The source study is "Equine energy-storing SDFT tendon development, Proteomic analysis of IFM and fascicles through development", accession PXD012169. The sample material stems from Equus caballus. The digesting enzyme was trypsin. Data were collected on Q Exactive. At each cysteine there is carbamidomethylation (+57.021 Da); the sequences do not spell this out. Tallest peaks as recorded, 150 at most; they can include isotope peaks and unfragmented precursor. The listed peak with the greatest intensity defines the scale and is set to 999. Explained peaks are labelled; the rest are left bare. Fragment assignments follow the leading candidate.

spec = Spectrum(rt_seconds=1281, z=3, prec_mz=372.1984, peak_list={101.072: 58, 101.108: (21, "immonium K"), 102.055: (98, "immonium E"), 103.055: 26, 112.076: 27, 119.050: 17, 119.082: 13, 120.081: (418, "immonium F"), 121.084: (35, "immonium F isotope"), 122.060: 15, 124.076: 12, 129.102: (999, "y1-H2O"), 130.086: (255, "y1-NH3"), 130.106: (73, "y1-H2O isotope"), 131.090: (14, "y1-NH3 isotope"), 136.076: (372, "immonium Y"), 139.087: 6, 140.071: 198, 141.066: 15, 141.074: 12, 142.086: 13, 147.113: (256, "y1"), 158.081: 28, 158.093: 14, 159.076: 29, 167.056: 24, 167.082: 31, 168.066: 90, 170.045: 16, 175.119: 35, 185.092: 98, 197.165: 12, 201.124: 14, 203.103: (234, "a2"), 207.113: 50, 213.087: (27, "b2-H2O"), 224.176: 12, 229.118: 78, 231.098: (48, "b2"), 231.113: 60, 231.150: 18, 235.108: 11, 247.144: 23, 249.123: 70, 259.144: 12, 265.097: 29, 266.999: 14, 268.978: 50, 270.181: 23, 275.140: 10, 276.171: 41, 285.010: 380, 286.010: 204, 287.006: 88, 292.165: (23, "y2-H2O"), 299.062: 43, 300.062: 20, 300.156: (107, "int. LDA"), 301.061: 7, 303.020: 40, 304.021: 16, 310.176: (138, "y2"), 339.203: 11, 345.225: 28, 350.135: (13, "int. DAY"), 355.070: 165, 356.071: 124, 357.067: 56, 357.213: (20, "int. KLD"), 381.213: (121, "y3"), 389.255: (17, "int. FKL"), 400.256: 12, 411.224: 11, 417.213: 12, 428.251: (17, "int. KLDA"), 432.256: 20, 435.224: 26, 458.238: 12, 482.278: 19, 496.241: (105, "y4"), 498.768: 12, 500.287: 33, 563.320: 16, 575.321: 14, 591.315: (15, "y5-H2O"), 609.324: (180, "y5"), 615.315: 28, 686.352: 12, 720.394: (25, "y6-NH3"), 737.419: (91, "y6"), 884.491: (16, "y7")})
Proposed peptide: TEFKLDAYK
Reliability: 99%
Formula: C52H79N11O16 | Theoretical neutral mass: 1113.5706 Da | Error: +2.5 ppm | Explained intensity: 58% | Protein: Collagen alpha-1(XIV) chain (COL14A1, A0A9L0RD15) | Location: 1083-1091 | Taxon: Equus caballus | Residues the ladder does not order: T1-E2